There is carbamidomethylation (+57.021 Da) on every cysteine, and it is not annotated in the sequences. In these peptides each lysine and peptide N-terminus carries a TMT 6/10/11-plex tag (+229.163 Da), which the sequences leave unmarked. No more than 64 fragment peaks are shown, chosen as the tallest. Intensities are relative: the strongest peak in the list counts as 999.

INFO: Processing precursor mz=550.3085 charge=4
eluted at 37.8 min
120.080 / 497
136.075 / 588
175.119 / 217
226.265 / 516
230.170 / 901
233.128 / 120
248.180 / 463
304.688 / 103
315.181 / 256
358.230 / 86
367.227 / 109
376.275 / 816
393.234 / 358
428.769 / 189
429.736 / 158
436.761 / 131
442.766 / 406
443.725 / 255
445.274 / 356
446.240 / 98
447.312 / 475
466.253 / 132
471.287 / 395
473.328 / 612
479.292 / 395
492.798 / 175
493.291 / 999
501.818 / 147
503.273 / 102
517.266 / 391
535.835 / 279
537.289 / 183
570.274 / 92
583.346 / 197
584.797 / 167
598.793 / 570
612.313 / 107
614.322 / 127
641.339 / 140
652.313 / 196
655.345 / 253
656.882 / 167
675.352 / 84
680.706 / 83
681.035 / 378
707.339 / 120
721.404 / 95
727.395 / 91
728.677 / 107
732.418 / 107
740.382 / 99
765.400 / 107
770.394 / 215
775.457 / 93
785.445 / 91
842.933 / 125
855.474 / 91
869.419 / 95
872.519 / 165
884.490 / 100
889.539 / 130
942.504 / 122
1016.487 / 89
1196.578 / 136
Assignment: QRDQEFYIPYRPK
ID confidence: very high
Next best: none
Modifications: only the fixed ones
Elemental formula: C96[13C]8H158N24[15N]2O26
Matched intensity: 47%
Bond coverage: 10 of 12
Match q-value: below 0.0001
Ion assignments:
120.080 / 497 imm. F
136.075 / 588 imm. Y
175.119 / 217 unknown
226.265 / 516 unknown
230.170 / 901 cleaved tag
233.128 / 120 unknown
248.180 / 463 unknown
304.688 / 103 unknown
315.181 / 256 b3^2+
358.230 / 86 b1
367.227 / 109 unknown
376.275 / 816 y1
393.234 / 358 unknown
428.769 / 189 unknown
429.736 / 158 unknown
436.761 / 131 y5-NH3^2+
442.766 / 406 unknown
443.725 / 255 b5^2+
445.274 / 356 y5^2+
446.240 / 98 unknown
447.312 / 475 unknown
466.253 / 132 unknown
471.287 / 395 unknown
473.328 / 612 y2
479.292 / 395 unknown
492.798 / 175 unknown
493.291 / 999 unknown
501.818 / 147 y6^2+
503.273 / 102 unknown
517.266 / 391 b6^2+
535.835 / 279 unknown
537.289 / 183 unknown
570.274 / 92 unknown
583.346 / 197 y7^2+
584.797 / 167 unknown
598.793 / 570 b7^2+
612.313 / 107 unknown
614.322 / 127 unknown
641.339 / 140 unknown
652.313 / 196 unknown
655.345 / 253 b8^2+
656.882 / 167 y8^2+
675.352 / 84 unknown
680.706 / 83 unknown
681.035 / 378 unknown
707.339 / 120 unknown
721.404 / 95 y9^2+
727.395 / 91 unknown
728.677 / 107 unknown
732.418 / 107 unknown
740.382 / 99 b4-NH3
765.400 / 107 unknown
770.394 / 215 unknown
775.457 / 93 y4-NH3
785.445 / 91 y10^2+
842.933 / 125 y11^2+
855.474 / 91 unknown
869.419 / 95 b5-NH3
872.519 / 165 y5-NH3
884.490 / 100 unknown
889.539 / 130 y5
942.504 / 122 unknown
1016.487 / 89 b6-NH3
1196.578 / 136 b7

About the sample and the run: organism=Homo sapiens. The protein sample was treated with trypsin for digestion. Which instrument and fragmentation? Orbitrap Fusion and HCD.